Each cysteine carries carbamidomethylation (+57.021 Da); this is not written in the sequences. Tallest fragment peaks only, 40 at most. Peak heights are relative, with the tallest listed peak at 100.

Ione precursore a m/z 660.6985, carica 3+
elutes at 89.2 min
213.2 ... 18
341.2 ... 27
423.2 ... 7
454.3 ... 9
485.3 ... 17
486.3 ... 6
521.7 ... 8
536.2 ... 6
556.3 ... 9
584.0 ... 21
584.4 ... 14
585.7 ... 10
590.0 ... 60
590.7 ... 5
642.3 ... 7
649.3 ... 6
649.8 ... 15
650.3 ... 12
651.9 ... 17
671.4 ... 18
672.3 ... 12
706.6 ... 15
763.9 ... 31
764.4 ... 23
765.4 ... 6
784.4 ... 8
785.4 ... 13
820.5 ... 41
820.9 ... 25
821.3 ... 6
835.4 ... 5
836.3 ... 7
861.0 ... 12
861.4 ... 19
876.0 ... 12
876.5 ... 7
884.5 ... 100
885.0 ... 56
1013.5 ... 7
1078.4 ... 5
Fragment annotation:
m/z 521.7: y9++
m/z 585.7: y10++
m/z 649.8: y11++
m/z 706.6: y12++
m/z 763.9: y13++
m/z 820.5: y14++
m/z 884.5: y15++
m/z 590.0: y15+++
m/z 213.2: b2
m/z 341.2: b3
m/z 454.3: b4
Candidate: LVQIDLQQWQVKPEGAK 90%
Monoisotopic mass: 1979.0840 Da; Precursor error: -5.2 ppm; Matched intensity: 48%; Backbone bonds with an ion: 7 of 16; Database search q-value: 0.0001; From protein: Distal membrane arm assembly complex 2-like protein (AB1Y20_015969, A0AB34K2G3); Protein's organism: Prymnesium parvum; Precursor neutral mass: 1979.074 Da

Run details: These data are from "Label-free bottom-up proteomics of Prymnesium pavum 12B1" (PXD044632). The sample comes from Prymnesium parvum. The sample: strain: 12B1; material: lyophilized cell pellet; extract: tryptic peptides (urea/SDS lysate). The proteins were cleaved with trypsin. Note that the data were acquired on Orbitrap Fusion with CID fragmentation. Low-resolution MS/MS; allow 0.5 m/z on fragment masses.